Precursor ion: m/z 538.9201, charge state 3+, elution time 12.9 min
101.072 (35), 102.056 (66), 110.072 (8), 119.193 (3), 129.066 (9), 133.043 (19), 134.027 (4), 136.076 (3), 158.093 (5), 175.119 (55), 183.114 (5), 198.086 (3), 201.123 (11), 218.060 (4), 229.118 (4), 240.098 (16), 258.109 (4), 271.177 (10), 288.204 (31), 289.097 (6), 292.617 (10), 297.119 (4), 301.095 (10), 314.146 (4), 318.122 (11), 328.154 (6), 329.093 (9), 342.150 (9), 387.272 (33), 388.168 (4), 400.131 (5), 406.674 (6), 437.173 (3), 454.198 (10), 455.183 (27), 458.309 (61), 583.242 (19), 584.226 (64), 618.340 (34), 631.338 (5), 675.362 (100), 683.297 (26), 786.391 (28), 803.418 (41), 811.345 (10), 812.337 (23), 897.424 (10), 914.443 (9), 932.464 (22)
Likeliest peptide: C(+57.02)R(+0.98)HEVEQGC(+57.02)AVLR (confidence 0.90)
Mass error: -1.1 ppm | Share of listed intensity explained: 87% | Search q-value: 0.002 | Protein match: Talin rod domain-containing protein 1 (TLNRD1, Q9H1K6) | Protein positions: 156-168 | Protein's organism: Homo sapiens | Precursor neutral mass: 1613.738 Da | Residues whose order the peaks leave open: C1-R2
Fragment ions: 675.36 -> y6+ | 102.06 -> E immonium | 584.23 -> b4+ | 458.31 -> y4+ | 175.12 -> y1+ | 803.42 -> y7+ | 101.07 -> Q immonium | 618.34 -> y5+ | 387.27 -> y3+ | 288.20 -> y2+ | 786.39 -> y7-NH3+ | 455.18 -> b3+ | 683.30 -> b5+ | 812.34 -> b6+ | 932.46 -> y8+ | 133.04 -> a1+ | 240.10 -> int(EQ-H2O) | 318.12 -> b2+ | 201.12 -> int(EV-CO) | 271.18 -> y2-NH3+ | 301.10 -> b2-NH3+ | 292.62 -> b4++ | 342.15 -> b5++ | 110.07 -> H immonium | 406.67 -> b6++ | 289.10 -> int(GC(+57.02)A) | 158.09 -> y1-NH3+ | 218.06 -> int(GC(+57.02)) | 229.12 -> int(EV) | 388.17 -> int(GC(+57.02)AV) | 258.11 -> int(EQ) | 437.17 -> b3-H2O+

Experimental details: This one is from Homo sapiens. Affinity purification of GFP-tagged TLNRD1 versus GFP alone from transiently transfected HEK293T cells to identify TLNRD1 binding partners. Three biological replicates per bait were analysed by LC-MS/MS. The sample: strain: HEK293T; material: cell lysate; genotype: transient expression of GFP-TLNRD1; treatment: GFP-TLNRD1 bait; medium: DMEM with 10% fetal bovine serum; extract: GFP-Trap pulldown. The proteins underwent trypsin digestion. Note that the data were acquired on Orbitrap Fusion Lumos with HCD fragmentation.